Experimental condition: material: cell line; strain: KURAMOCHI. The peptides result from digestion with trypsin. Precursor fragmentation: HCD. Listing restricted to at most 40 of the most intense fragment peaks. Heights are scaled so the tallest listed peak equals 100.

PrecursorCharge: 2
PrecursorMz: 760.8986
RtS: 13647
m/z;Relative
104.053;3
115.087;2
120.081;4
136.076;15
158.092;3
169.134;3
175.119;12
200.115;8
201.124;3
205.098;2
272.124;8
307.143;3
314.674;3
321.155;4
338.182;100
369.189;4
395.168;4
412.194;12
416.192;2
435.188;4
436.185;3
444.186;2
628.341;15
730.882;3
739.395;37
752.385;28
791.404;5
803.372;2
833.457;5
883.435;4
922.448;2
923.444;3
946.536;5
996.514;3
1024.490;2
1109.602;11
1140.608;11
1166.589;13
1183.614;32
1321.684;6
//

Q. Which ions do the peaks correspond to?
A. 104.053 -> imm. M, 136.076 -> imm. Y, 158.092 -> y1-NH3+, 175.119 -> y1+, 200.115 -> b1+, 321.155 -> y2-NH3+, 338.182 -> y2+, 395.168 -> b3-NH3+, 412.194 -> b3+, 436.185 -> y3-NH3+, 752.385 -> parent-NH3++, 883.435 -> y7+, 996.514 -> y8+, 1109.602 -> y9+, 1166.589 -> b10-NH3+, 1183.614 -> b10+, 1321.684 -> y11+

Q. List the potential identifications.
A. (+43.01)-RPDLLTMVVDYR
Confidence: near certain

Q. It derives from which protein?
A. Astrocytic phosphoprotein PEA-15 (PEA15, Q15121), residues 72 to 83.

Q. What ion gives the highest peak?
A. mz=338.182; ion=y2+; description=the last 2 residues (YR), charge 1+